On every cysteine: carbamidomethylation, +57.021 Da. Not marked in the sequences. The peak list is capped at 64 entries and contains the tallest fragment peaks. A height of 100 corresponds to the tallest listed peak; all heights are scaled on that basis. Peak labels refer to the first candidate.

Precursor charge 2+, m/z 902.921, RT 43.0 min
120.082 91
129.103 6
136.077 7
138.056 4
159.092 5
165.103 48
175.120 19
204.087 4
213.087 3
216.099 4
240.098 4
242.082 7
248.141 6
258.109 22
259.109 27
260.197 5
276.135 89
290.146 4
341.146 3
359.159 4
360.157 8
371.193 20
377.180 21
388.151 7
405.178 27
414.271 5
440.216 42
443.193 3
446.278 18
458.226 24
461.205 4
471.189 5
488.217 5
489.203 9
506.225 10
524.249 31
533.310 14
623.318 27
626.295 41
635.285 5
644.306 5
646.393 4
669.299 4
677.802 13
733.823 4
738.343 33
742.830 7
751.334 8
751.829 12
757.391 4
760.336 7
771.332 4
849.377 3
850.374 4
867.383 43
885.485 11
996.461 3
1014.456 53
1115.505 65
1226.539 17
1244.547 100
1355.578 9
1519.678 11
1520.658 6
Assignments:
120.082  imm. F
175.120  y1
240.098  internal QE-H2O
248.141  internal FQ-CO
258.109  internal QE
276.135  internal FQ
290.146  y2
341.146  internal QET-H2O
359.159  internal QET
377.180  y3
405.178  internal FQE
506.225  internal FQET
524.249  y4
623.318  y5
677.802  y11-H2O++
738.343  y6
751.334  y12-H2O++
751.829  y12-NH3++
760.336  y12++
849.377  y7-H2O
850.374  y7-H2O M+1
867.383  y7
1014.456  y8
1115.505  y9
1226.539  y10-H2O
1244.547  y10
1355.578  y11-NH3
1519.678  y12
Best candidate: KRFQETFEDVFSDR as its M+1 isotope - tentative, 45%; or KRFQ[Deamidated]ETFEDVFSDR - doubtful, 25%; or KR[Deamidated]FQETFEDVFSDR - doubtful, 20%
Source protein: Tartrate-resistant acid phosphatase type 5 (ACP5, P13686)
Residues: 84-97
Species: Homo sapiens
Observed mass: 1803.827 Da (M+1 peak)

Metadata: Organism(s): Homo sapiens. MS2 fragmentation method: HCD.